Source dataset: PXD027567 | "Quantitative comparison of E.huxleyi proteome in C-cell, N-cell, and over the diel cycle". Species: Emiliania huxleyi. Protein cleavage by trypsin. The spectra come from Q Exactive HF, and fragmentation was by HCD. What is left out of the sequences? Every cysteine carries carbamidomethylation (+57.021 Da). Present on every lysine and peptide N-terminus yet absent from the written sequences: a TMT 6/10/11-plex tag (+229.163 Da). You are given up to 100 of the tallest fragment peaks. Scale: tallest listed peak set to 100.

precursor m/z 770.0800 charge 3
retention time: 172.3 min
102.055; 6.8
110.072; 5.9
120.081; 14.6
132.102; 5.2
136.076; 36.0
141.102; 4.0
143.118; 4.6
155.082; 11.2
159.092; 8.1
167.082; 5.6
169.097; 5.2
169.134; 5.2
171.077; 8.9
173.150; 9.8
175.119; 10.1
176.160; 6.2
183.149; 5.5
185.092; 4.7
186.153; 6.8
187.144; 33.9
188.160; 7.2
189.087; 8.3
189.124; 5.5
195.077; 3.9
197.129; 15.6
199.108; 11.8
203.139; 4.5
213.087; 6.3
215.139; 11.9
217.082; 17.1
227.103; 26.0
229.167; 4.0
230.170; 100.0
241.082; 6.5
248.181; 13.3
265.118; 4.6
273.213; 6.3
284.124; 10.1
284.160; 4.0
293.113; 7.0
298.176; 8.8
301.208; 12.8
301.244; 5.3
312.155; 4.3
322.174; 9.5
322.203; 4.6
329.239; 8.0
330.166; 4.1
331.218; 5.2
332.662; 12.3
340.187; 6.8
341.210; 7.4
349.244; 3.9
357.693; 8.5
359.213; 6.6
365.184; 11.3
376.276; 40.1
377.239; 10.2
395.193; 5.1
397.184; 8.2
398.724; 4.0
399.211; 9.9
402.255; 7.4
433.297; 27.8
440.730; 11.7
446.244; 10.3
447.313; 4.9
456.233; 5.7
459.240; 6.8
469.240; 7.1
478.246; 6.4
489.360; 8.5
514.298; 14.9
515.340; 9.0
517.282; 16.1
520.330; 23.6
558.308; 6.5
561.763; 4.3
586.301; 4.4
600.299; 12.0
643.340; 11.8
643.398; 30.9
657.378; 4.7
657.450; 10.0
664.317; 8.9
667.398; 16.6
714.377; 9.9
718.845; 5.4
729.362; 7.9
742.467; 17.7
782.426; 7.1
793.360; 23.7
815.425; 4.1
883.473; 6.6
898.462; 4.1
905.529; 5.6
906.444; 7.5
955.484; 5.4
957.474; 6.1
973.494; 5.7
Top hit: FHEATTGPEILTDFSGK
Confidence in the match: very strong
PTMs: only the fixed ones
Formula: C99[13C]8H164N22[15N]2O32
Cleavages seen: 13 of 16
Observed mass: 2307.218 Da
Identified fragments: 102.055 = E immonium | 110.072 = H immonium | 120.081 = F immonium | 230.170 = tag ion | 284.124 = internal GPE | 312.155 = internal LTD-H2O | 322.174 = b3²⁺ | 330.166 = internal LTD | 340.187 = internal PEI | 349.244 = a1 | 357.693 = b4²⁺ | 376.276 = y1 | 377.239 = b1 | 399.211 = b5-H2O²⁺ | 433.297 = y2 | 478.246 = b7-H2O²⁺ | 514.298 = b2 | 520.330 = y3 | 600.299 = b9²⁺ | 643.340 = b3 | 667.398 = y4 | 714.377 = b4 | 782.426 = y5 | 815.425 = b5 | 883.473 = y6 | 898.462 = b6-H2O | 955.484 = b7-H2O | 973.494 = b7